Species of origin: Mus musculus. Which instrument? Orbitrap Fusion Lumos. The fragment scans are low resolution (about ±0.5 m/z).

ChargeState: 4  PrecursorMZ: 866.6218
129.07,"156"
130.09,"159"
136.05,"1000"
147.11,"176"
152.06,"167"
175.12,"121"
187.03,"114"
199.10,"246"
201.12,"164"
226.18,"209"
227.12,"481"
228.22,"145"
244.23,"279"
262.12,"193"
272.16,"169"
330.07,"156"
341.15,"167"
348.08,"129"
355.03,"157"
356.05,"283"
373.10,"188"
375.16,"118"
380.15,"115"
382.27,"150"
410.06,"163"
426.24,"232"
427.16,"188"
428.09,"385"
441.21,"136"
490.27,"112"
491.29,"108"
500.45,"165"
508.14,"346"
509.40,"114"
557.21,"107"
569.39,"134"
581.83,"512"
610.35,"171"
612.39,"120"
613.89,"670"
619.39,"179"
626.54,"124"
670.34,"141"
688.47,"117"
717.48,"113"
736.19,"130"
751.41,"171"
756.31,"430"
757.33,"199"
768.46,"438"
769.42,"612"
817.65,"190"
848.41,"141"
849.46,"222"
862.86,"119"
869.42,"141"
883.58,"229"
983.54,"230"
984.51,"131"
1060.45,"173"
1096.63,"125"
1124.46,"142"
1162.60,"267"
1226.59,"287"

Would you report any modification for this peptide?
Yes - phosphorylation on S11 and phosphorylation on S13.

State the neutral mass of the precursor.
It comes to 3462.458 Da, via (m/z − 1.00728) × 4.

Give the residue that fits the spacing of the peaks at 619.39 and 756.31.
A gap of 136.92 fits histidine (H), residue mass 137.06.

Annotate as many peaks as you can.
y1 +K 147.11, y2 +D 262.12, y3 +L 375.16, y4 +D 490.27, y5 +E 619.39, y6 +H 756.31, y7 +I 869.42, y8 +N 983.54, y9 +L 1096.63, y13(2+) 736.19, y15(2+) +NL 849.46, y21(2+) 1226.59, b2 +QD 244.23, b3 +E 373.10, b6 +APE 670.34, b7 +V 769.42, y1-H2O 129.07, y1-NH3 130.09, b2-H2O 226.18, b2-NH3 227.12, b4-H2O 426.24, b7-H2O 751.41, y6 M+1 757.33, y8 M+1 984.51

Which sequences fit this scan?
  QDEAPEVDKHS(+79.97)GS(+79.97)PENLGESTLNIHEDLDK, probability 0.85
  QDEAPEVDKHSGS(+79.97)PENLGES(+79.97)TLNIHEDLDK, probability 0.05